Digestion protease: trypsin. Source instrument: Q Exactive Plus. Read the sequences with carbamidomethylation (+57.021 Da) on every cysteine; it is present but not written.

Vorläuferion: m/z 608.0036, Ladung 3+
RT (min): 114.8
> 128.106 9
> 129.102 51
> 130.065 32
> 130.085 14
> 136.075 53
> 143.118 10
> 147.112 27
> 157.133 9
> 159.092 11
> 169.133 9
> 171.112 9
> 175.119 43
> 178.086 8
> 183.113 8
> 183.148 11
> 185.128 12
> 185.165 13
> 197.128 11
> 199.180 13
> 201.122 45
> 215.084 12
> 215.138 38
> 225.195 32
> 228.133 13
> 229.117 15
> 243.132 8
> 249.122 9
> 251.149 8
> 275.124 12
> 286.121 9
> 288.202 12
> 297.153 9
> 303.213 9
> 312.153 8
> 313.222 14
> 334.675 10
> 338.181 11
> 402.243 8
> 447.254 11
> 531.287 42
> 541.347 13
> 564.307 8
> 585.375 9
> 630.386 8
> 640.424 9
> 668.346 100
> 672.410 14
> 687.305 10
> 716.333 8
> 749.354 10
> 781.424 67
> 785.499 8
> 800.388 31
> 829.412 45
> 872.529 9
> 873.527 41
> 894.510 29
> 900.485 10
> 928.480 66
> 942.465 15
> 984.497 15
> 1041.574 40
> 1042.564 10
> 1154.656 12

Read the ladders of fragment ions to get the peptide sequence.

The precursor appears at m/z 608.0036 with charge 3+; its neutral mass is 1820.989 Da.

We read the y series from the C-terminus, starting from water plus a proton (19.018):
y1 175.119: +156.101 = R
y2 288.202: +113.083 = L/I
y3 402.243: +114.041 = N
y4 531.287: +129.044 = E
y5 668.346: +137.059 = H
y6 781.424: +113.078 = L/I
y7 894.510: +113.086 = L/I
The last y ion falls 927.49 short of MH+, which corresponds to a gap, not read here

b ladder, starting at 1.007 for a proton, read from the N-terminus:
b 716.333: +715.326 = a gap, not read here
b 829.412: +113.079 = L/I
b 928.480: +99.068 = V
b 1041.574: +113.094 = L/I
b 1154.656: +113.082 = L/I

Result: <gap 715.326>LVLLHENLR, incomplete where a mass is shown. L is written for L/I.

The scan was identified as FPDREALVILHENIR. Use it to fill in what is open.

715.326 = FPDREA (calculated 715.329)
Peptide mass: 1820.990 Da (calculated).

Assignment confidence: 99%
What each peak is: y1 (175.119), y2 (288.202), y5^2 (334.675), y3 (402.243), y4 (531.287), y5 (668.346), b6 (716.333), y6 (781.424), b7 (829.412), y7 (894.510), a8 (900.485), b8 (928.480), b9 (1041.574), b10 (1154.656)